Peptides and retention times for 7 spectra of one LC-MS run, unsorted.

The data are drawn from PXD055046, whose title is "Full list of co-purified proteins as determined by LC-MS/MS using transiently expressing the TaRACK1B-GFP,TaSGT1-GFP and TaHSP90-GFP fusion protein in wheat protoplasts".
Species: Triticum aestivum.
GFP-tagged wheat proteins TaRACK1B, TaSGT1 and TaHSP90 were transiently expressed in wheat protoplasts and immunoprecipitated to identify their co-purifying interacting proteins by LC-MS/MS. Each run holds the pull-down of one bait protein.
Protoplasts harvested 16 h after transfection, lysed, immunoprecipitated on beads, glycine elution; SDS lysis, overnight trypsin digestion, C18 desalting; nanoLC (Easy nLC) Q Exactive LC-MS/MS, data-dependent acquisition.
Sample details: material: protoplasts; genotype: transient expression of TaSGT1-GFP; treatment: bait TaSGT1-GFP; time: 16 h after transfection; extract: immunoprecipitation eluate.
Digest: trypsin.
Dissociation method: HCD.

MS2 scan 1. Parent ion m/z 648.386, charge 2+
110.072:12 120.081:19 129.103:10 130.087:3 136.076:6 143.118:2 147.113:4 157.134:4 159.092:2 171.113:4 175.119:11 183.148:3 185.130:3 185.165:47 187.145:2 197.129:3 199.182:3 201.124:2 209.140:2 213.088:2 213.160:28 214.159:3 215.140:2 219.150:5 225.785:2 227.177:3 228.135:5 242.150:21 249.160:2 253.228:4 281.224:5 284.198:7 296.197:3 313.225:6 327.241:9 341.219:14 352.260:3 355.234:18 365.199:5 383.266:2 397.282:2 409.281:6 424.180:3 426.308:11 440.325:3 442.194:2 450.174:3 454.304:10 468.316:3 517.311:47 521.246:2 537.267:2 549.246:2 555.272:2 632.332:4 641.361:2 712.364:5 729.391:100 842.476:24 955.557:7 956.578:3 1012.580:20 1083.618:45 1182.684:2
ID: LVAGLIPDAGTIR - 0.99
Fragment assignments: 143.118 (int. VA-CO), 171.113 (int. VA), 175.119 (y1), 185.165 (a2), 187.145 (int. TI-CO), 197.129 (int. TI-H2O), 199.182 (int. LI-CO), 213.088 (int. PD), 213.160 (b2), 215.140 (int. TI), 227.177 (int. LI), 228.135 (int. VAG), 242.150 (int. AGL), 284.198 (b3), 313.225 (a4), 341.219 (b4), 355.234 (int. AGLI), 365.199 (y7++), 426.308 (a5), 442.194 (int. PDAGT), 454.304 (b5), 517.311 (y5), 632.332 (y6), 712.364 (y7-NH3), 729.391 (y7), 842.476 (y8), 955.557 (y9), 1012.580 (y10), 1083.618 (y11), 1182.684 (y12)
RT: 50.5 min

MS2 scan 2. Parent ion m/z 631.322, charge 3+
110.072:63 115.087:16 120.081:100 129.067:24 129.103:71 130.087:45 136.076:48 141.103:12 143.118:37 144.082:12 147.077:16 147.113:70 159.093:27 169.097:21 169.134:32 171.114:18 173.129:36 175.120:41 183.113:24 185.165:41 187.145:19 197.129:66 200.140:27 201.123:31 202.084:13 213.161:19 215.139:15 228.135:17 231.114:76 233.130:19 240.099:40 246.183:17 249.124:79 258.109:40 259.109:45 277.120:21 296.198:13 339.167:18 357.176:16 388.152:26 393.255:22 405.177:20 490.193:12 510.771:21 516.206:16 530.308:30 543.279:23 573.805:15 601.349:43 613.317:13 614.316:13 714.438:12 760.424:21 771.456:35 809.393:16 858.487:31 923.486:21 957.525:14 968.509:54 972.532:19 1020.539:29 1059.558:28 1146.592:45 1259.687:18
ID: EFEQVLSSNSGIAHFVK - 0.99
Fragment assignments: 110.072 (imm(H)), 120.081 (imm(F)), 129.103 (y1-H2O), 130.087 (y1-NH3), 143.118 (int. GI-CO), 147.113 (y1), 171.114 (int. GI), 173.129 (int. LS-CO), 183.113 (int. LS-H2O), 185.165 (int. VL-CO), 197.129 (y3++), 200.140 (int. QV-CO), 201.123 (int. LS), 202.084 (int. SN), 213.161 (int. VL), 228.135 (int. QV), 240.099 (int. EQ-H2O), 246.183 (y2), 249.124 (a2), 258.109 (int. EQ), 259.109 (b2-H2O), 277.120 (b2), 339.167 (int. EQV-H2O), 357.176 (int. EQV), 388.152 (b3-H2O), 393.255 (y3), 405.177 (int. FEQ), 516.206 (b4-H2O), 530.308 (y4), 573.805 (y11++), 601.349 (y5), 714.438 (y6), 771.456 (y7), 858.487 (y8), 972.532 (y9), 1059.558 (y10), 1146.592 (y11), 1259.687 (y12)
RT: 46.6 min

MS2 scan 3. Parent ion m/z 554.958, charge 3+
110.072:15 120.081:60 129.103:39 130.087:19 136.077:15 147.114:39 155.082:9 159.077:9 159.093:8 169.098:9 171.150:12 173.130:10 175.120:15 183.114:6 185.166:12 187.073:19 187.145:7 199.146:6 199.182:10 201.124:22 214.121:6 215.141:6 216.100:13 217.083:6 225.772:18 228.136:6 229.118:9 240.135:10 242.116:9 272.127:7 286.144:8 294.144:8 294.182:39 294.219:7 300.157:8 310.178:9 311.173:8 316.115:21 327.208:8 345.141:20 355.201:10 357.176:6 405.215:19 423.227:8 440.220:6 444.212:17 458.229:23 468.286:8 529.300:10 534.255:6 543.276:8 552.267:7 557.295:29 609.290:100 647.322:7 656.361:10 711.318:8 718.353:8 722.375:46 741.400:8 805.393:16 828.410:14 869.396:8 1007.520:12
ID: ISQEVVGDLLGEEFK - 0.99
Fragment assignments: 120.081 (imm(F)), 129.103 (y1-H2O), 130.087 (y1-NH3), 147.114 (y1), 159.077 (int. GE-CO), 171.150 (int. VV-CO), 173.130 (a2), 183.114 (b2-H2O), 187.073 (int. GE), 199.146 (int. VV), 201.124 (b2), 216.100 (int. SQ), 229.118 (int. EV), 272.127 (int. VGD), 294.182 (y2), 300.157 (int. LGE), 311.173 (b3-H2O), 316.115 (int. GEE), 345.141 (int. SQE), 357.176 (int. QEV), 405.215 (y3-H2O), 423.227 (y3), 440.220 (b4-H2O), 444.212 (int. SQEV), 458.229 (b4), 529.300 (a5), 534.255 (y4-H2O), 552.267 (y4), 557.295 (b5), 609.290 (y5), 656.361 (b6), 722.375 (y6), 828.410 (b8), 1007.520 (y9)
RT: 58.1 min

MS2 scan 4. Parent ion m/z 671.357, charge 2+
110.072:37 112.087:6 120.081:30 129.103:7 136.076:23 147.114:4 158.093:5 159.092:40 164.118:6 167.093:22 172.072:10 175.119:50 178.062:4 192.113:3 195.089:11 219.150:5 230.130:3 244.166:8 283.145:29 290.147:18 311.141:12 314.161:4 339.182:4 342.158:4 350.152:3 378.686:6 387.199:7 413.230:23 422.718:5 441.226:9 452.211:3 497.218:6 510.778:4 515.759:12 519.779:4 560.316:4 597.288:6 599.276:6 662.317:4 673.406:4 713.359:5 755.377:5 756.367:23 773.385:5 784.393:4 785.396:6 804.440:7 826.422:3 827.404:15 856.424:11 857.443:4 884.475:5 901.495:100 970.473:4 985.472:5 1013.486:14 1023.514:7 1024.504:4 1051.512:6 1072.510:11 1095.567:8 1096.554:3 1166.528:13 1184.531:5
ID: VFGHPMLTNVAR - 0.99
Fragment assignments: 110.072 (imm(H)), 112.087 (imm(R-NH3)), 120.081 (imm(F)), 158.093 (y1-NH3), 175.119 (y1), 219.150 (a2), 342.158 (int. FGH), 413.230 (a4), 441.226 (b4), 510.778 (y9-H2O++), 519.779 (y9++), 560.316 (y5), 673.406 (y6), 804.440 (y7), 884.475 (y8-NH3), 901.495 (y8), 1095.567 (y10), 1096.554 (b10)
RT: 29.3 min

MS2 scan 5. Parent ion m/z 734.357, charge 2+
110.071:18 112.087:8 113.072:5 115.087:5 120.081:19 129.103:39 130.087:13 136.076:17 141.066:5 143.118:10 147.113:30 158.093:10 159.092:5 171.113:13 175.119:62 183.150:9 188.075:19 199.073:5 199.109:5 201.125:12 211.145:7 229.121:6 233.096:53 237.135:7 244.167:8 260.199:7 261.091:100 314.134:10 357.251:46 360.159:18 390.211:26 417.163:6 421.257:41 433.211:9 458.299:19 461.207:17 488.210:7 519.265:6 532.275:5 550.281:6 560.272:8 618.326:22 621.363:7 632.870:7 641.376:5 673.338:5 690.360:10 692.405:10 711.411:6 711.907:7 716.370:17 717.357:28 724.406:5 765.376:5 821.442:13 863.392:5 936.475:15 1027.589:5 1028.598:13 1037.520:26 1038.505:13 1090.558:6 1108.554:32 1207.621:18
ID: MEVATDEAYTPIK - 0.99
Fragment assignments: 129.103 (y1-H2O), 130.087 (y1-NH3), 136.076 (imm(Y)), 143.118 (int. VA-CO), 147.113 (y1), 171.113 (int. VA), 183.150 (int. PI-CO), 199.109 (int. TP), 201.125 (int. EV-CO), 211.145 (int. PI), 229.121 (int. EV), 233.096 (a2), 260.199 (y2), 261.091 (b2), 357.251 (y3), 360.159 (b3), 417.163 (int. ATDE), 433.211 (int. AYTP), 458.299 (y4), 519.265 (y9++), 621.363 (y5), 692.405 (y6), 821.442 (y7), 936.475 (y8), 1037.520 (y9), 1090.558 (y10-H2O), 1108.554 (y10), 1207.621 (y11)
RT: 36.9 min

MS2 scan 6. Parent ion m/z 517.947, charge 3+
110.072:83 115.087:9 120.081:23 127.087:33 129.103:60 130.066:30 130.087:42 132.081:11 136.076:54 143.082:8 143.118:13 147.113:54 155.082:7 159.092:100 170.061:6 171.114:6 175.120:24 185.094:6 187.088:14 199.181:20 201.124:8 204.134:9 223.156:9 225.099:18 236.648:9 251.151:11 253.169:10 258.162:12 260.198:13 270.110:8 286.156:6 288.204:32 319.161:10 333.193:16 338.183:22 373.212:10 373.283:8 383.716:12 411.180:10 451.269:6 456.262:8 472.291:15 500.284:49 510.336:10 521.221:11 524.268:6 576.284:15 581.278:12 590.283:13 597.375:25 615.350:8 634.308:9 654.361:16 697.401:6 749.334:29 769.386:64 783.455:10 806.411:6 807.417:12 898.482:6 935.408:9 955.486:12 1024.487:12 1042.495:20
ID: IRETPGDWSHIIK - 0.99
Fragment assignments: 110.072 (imm(H)), 127.087 (b2-NH3++), 129.103 (y1-H2O), 130.087 (y1-NH3), 147.113 (y1), 155.082 (int. PG), 159.092 (imm(W)), 223.156 (int. HI-CO), 225.099 (int. SH), 251.151 (int. HI), 253.169 (b2-NH3), 260.198 (y2), 270.110 (int. PGD), 338.183 (int. SHI), 373.283 (y3), 383.716 (y6-NH3++), 411.180 (int. WSH), 451.269 (int. SHII), 472.291 (a4), 500.284 (b4), 510.336 (y4), 581.278 (b10-H2O++), 590.283 (b10++), 597.375 (y5), 654.361 (b6), 769.386 (b7), 783.455 (y6), 898.482 (y7), 1024.487 (b9-H2O), 1042.495 (b9)
Another precursor seems to contribute: VWDISDDGK (2+), giving 204.134 (y2), 286.156 (b2), 319.161 (y3), 521.221 (y5), 634.308 (y6), 749.334 (y7), 935.408 (y8)
RT: 31.5 min

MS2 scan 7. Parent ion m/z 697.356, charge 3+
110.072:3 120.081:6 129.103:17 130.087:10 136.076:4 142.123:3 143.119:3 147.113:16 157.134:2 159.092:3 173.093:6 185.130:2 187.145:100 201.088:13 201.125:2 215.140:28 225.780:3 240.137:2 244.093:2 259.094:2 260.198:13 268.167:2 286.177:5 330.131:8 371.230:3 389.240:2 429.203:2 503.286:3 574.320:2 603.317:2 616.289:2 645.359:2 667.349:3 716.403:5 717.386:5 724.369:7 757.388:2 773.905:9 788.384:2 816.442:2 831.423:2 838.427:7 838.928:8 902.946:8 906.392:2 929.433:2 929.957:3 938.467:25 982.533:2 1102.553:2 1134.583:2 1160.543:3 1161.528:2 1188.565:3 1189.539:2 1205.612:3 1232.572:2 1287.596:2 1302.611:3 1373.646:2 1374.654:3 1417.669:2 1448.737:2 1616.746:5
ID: TLAEEVNQAFRDAAANELK - 0.99
Fragment assignments: 120.081 (imm(F)), 129.103 (y1-H2O), 130.087 (y1-NH3), 147.113 (y1), 157.134 (int. LA-CO), 173.093 (int. AE-CO), 185.130 (int. LA), 187.145 (a2), 201.088 (int. AE), 215.140 (b2), 244.093 (int. NE), 259.094 (int. EE), 260.198 (y2), 268.167 (b3-H2O), 286.177 (b3), 330.131 (int. AEE), 371.230 (y3-H2O), 389.240 (y3), 503.286 (y4), 574.320 (y5), 603.317 (y11++), 645.359 (y6), 667.349 (y12++), 716.403 (y7), 724.369 (y13++), 773.905 (y14++), 831.423 (y8), 838.427 (y15++), 838.928 (y15++ isotope), 902.946 (y16++), 929.957 (y17-NH3++), 938.467 (y17++)
RT: 53.6 min